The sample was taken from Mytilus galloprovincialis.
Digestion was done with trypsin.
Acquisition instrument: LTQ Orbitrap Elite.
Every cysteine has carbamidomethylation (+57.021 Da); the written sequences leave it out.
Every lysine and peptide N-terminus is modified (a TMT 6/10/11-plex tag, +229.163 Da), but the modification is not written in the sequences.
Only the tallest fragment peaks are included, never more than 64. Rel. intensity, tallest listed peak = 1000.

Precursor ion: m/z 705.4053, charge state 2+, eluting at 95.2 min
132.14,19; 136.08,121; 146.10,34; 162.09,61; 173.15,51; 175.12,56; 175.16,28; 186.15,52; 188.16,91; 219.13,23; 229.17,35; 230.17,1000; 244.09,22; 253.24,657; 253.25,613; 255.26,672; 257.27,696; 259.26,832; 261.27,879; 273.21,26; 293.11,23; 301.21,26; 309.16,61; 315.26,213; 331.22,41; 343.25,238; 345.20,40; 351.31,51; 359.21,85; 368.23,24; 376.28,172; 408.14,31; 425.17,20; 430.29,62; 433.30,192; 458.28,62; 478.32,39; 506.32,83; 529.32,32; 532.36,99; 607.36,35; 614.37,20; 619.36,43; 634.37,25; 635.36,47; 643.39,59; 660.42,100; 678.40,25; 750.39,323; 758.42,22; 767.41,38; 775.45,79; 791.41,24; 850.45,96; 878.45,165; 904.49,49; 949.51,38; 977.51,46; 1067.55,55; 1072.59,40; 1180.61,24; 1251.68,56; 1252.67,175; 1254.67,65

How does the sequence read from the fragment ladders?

Precursor (2+) at m/z 705.4053: neutral mass 1408.796 Da.

y ions read from the C-terminal end; the starting point is water plus a proton (19.018):
y1 376.28: +357.26 = K(+229.16)
y2 433.30: +57.02 = G
y3 532.36: +99.06 = V
y4 660.42: +128.06 = Q
y5 775.45: +115.03 = D
y6 904.49: +129.04 = E
y7 1067.55: +163.06 = Y
Final y -> MH+: 342.25 = L/I with the terminal +229.16

b series, read from the N-terminus, starting from a proton (1.007):
b1 343.25: +342.24 = L/I with the terminal +229.16
b2 506.32: +163.07 = Y
b3 635.36: +129.04 = E
b4 750.39: +115.03 = D
b5 878.45: +128.06 = Q
b6 977.51: +99.06 = V
From the last b ion up to MH+ less water: 414.28 = possibly G + K(+229.16)

The peptide that matches is LYEDQVGK, with a calculated mass of 1408.797 Da. The steps do not tell L from I, so the letters chosen there are not shown by the ladders.

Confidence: 0.99
Fragment assignments:
- 376.28: y1
- 433.30: y2
- 532.36: y3
- 660.42: y4
- 775.45: y5
- 904.49: y6
- 1067.55: y7
- 343.25: b1
- 506.32: b2
- 635.36: b3
- 750.39: b4
- 878.45: b5
- 977.51: b6
- 643.39: y4-17
- 758.42: y5-17
- 315.26: a1
- 478.32: a2
- 607.36: a3
- 850.45: a5
- 408.14: int YED
- 136.08: imm. Y
- 230.17: intact tag